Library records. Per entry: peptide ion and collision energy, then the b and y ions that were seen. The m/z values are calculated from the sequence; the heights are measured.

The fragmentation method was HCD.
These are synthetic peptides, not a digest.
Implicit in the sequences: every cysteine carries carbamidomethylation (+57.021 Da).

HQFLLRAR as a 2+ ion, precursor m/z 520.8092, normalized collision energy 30
- 175.1190   589 <y1+>
- 246.1561   150 <y2+>
- 266.1248   999 <b2+>
- 388.2505   60 <y6++>
- 398.2348   30 <b6++>
- 402.2572   50 <y3+>
- 413.1932   150 <b3+>
- 452.2798   789 <y7++>
- 515.3412   160 <y4+>
- 526.2772   90 <b4+>
- 628.4253   230 <y5+>
- 639.3613   40 <b5+>
- 775.4937   849 <y6+>
- 795.4624   120 <b6+>
- 866.4995   180 <b7+>
- 903.5523   380 <y7+>

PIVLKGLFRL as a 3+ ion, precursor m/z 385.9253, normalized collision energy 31
- 211.1441   440 <b2+>
- 288.2030   40 <y2+>
- 310.2125   310 <b3+>
- 367.2396   280 <y6++>
- 423.7816   150 <y7++>
- 435.2714   350 <y3+>
- 473.3158   200 <y8++>
- 529.8578   120 <y9++>
- 548.3555   130 <y4+>
- 605.3770   999 <y5+>
- 733.4719   400 <y6+>
- 846.5560   250 <y7+>

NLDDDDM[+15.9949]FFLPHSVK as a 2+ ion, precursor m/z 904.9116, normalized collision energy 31
- 147.1128   100 <y1+>
- 228.1343   230 <b2+>
- 246.1812   40 <y2+>
- 333.2133   200 <y3+>
- 343.1612   50 <b3+>
- 458.1881   20 <b4+>
- 470.2722   110 <y4+>
- 567.3250   999 <y5+>
- 573.2151   20 <b5+>
- 680.4090   210 <y6+>
- 688.2421   30 <b6+>
- 733.8347   20 <y12++>
- 791.3481   20 <y13++>
- 827.4774   150 <y7+>
- 835.2775   10 <b7+>
- 847.8901   10 <y14++>
- 974.5458   100 <y8+>
- 982.3458   20 <b8+>
- 1121.5812   40 <y9+>
- 1129.4143   20 <b9+>
- 1236.6082   50 <y10+>
- 1351.6351   30 <y11+>
- 1466.6620   40 <y12+>
- 1563.6421   10 <b13+>
- 1581.6890   60 <y13+>

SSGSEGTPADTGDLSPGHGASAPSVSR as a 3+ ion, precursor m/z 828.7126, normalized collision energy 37
- 175.0713   150 <b2+>
- 175.1190   110 <y1+>
- 232.0928   100 <b3+>
- 262.1510   90 <y2+>
- 319.1248   70 <b4+>
- 361.2194   20 <y3+>
- 448.1674   30 <b5+>
- 484.7491   230 <y10++>
- 505.1889   10 <b6+>
- 513.2598   50 <y11++>
- 545.3042   410 <y5+>
- 561.7861   370 <y12++>
- 605.3022   120 <y13++>
- 606.2366   20 <b7+>
- 616.3413   140 <y6+>
- 661.8442   50 <y14++>
- 703.3734   220 <y7+>
- 719.3577   30 <y15++>
- 747.8684   30 <y16++>
- 774.4105   180 <y8+>
- 798.3923   110 <y17++>
- 831.4319   689 <y9+>
- 855.9057   60 <y18++>
- 891.4243   60 <y19++>
- 939.9507   180 <y20++>
- 968.4908   150 <y10+>
- 990.4745   30 <y21++>
- 1025.5123   150 <y11+>
- 1122.5651   999 <y12+>
- 1209.5970   340 <y13+>
- 1322.6812   130 <y14+>
- 1437.7081   40 <y15+>
- 1494.7295   70 <y16+>
- 1595.7772   30 <y17+>
- 1710.8042   20 <y18+>
- 1781.8413   10 <y19+>

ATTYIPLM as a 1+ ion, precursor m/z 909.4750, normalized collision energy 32
- 173.0921   50 <b2+>
- 263.1424   210 <y2+>
- 274.1397   270 <b3+>
- 360.1952   999 <y3+>
- 437.2031   390 <b4+>
- 473.2792   100 <y4+>
- 550.2871   80 <b5+>

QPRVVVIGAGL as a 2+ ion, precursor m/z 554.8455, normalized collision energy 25
- 132.1019   749 <y1+>
- 189.1234   999 <y2+>
- 260.1605   210 <y3+>
- 317.1819   410 <y4+>
- 396.7581   150 <b7++>
- 425.2689   410 <b8++>
- 430.2660   260 <y5+>
- 460.7874   300 <b9++>
- 489.2982   290 <b10++>
- 529.3344   140 <y6+>
- 580.3566   150 <b5+>
- 679.4250   320 <b6+>
- 792.5090   669 <b7+>
- 849.5305   330 <b8+>
- 920.5676   559 <b9+>
- 977.5891   360 <b10+>

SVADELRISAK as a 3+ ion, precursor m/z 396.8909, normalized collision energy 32
- 147.1128   559 <y1+>
- 187.1077   380 <b2+>
- 218.1499   210 <y2+>
- 258.1448   20 <b3+>
- 305.1819   150 <y3+>
- 344.2292   160 <y6++>
- 408.7505   340 <y7++>
- 418.2660   70 <y4+>
- 466.2640   330 <y8++>
- 501.7826   999 <y9++>
- 551.3168   30 <y10++>
- 574.3671   140 <y5+>
- 687.4512   230 <y6+>
- 816.4938   230 <y7+>
- 931.5208   180 <y8+>
- 1002.5579   30 <y9+>

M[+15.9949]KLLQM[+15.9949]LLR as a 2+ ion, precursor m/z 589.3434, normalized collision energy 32
- 175.1190   350 <y1+>
- 276.1376   629 <b2+>
- 288.2030   100 <y2+>
- 389.2217   649 <b3+>
- 401.2871   60 <y3+>
- 502.3058   110 <b4+>
- 515.8257   140 <y8++>
- 548.3225   220 <y4+>
- 676.3810   490 <y5+>
- 789.4651   999 <y6+>
- 902.5492   969 <y7+>
- 1030.6442   80 <y8+>

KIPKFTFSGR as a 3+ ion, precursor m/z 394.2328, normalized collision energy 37
- 175.1190   250 <y1+>
- 232.1404   77 <y2+>
- 242.1863   19 <b2+>
- 319.1725   384 <y3+>
- 339.2391   19 <b3+>
- 421.7296   77 <y7++>
- 466.2408   461 <y4+>
- 470.2560   58 <y8++>
- 567.2885   653 <y5+>
- 714.3569   999 <y6+>
- 842.4519   231 <y7+>
- 939.5047   38 <y8+>

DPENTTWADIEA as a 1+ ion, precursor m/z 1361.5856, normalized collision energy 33
- 213.0870   161 <b2+>
- 219.0975   57 <y2+>
- 332.1816   34 <y3+>
- 342.1296   517 <b3+>
- 456.1725   700 <b4+>
- 557.2202   999 <b5+>
- 658.2679   643 <b6+>
- 704.3250   57 <y6+>
- 844.3472   609 <b7+>
- 915.3843   482 <b8+>
- 1030.4113   379 <b9+>
- 1143.4952   80 <b10+>

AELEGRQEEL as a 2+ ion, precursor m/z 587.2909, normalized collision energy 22
- 132.1019   235 <y1+>
- 201.0870   705 <b2+>
- 261.1445   59 <y2+>
- 314.1711   411 <b3+>
- 443.2137   235 <b4+>
- 457.2223   118 <b8++>
- 487.2511   940 <y8++>
- 521.7437   999 <b9++>
- 551.7724   59 <y9++>
- 656.3362   59 <b6+>
- 731.3682   588 <y6+>
- 784.3948   118 <b7+>
- 860.4108   646 <y7+>
- 913.4374   294 <b8+>
- 973.4949   764 <y8+>
- 1042.4800   294 <b9+>

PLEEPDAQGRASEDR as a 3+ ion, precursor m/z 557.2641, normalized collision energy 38
- 175.1190   609 <y1+>
- 211.1441   320 <b2+>
- 290.1459   400 <y2+>
- 340.1867   150 <b3+>
- 395.6937   30 <y7++>
- 419.1885   20 <y3+>
- 459.7230   30 <y8++>
- 469.2293   50 <b4+>
- 495.2416   999 <y9++>
- 506.2205   70 <y4+>
- 552.7551   80 <y10++>
- 577.2576   120 <y5+>
- 601.2814   949 <y11++>
- 665.8027   240 <y12++>
- 681.3090   10 <b6+>
- 730.3240   599 <y13++>
- 786.8661   500 <y14++>

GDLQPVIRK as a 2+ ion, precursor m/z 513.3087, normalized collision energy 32
- 173.0557   20 <b2+>
- 286.1397   160 <b3+>
- 303.2139   30 <y2+>
- 306.7132   30 <y5++>
- 414.1983   20 <b4+>
- 416.2980   20 <y3+>
- 427.2845   20 <y7++>
- 515.3664   20 <y4+>
- 612.4191   999 <y5+>
- 740.4777   80 <y6+>

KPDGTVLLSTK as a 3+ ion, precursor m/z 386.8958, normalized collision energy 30
- 147.1128   559 <y1+>
- 224.6419   70 <y4++>
- 226.1550   110 <b2+>
- 248.1605   430 <y2+>
- 335.1925   949 <y3+>
- 398.2034   80 <b4+>
- 448.2766   929 <y4+>
- 499.2511   719 <b5+>
- 561.3607   470 <y5+>
- 598.3195   999 <b6+>
- 711.4036   240 <b7+>